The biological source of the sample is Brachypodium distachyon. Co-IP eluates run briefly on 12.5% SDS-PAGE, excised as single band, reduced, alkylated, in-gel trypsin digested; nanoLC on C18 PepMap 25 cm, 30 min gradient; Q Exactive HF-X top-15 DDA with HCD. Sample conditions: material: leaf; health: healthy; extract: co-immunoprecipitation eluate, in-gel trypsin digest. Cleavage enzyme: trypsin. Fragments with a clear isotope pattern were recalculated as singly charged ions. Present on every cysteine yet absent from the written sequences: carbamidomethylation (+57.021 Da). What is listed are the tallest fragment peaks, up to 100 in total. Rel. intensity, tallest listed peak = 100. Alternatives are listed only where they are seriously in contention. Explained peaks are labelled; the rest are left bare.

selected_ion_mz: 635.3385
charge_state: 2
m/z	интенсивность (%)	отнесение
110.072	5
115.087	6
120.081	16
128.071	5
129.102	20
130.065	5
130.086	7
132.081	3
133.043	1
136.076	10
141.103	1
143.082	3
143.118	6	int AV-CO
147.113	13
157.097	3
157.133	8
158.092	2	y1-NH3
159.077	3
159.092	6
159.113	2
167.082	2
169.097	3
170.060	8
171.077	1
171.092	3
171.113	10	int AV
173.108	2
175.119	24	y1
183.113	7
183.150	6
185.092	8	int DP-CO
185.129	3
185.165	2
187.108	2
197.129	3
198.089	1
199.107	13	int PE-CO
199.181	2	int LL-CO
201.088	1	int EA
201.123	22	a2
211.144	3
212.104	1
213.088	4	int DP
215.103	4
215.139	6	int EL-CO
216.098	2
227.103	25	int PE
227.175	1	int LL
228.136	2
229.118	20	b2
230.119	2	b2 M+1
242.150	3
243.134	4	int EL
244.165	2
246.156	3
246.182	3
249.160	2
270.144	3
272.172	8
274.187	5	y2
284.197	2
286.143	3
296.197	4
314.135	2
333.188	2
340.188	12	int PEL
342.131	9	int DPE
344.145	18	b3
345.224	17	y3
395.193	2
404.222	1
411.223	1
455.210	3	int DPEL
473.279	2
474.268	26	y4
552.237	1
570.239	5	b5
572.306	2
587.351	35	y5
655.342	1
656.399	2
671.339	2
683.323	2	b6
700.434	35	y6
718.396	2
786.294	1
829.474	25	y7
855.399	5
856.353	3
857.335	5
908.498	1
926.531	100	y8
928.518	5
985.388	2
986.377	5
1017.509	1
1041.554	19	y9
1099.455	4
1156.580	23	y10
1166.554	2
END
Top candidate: IDDPELLEAVR
Confidence: confident, 99%
Modified residues: none | Molecular formula: C55H92N14O20 | Monoisotopic mass: 1268.6612 Da | Matched intensity: 65% | Cleavages seen: 10 of 10 | From protein: ACT domain-containing protein ACR (LOC100823896, A0A2K2CY55) | Protein positions: 143-153 | Taxon: Brachypodium distachyon | Neutral mass: 1268.662 Da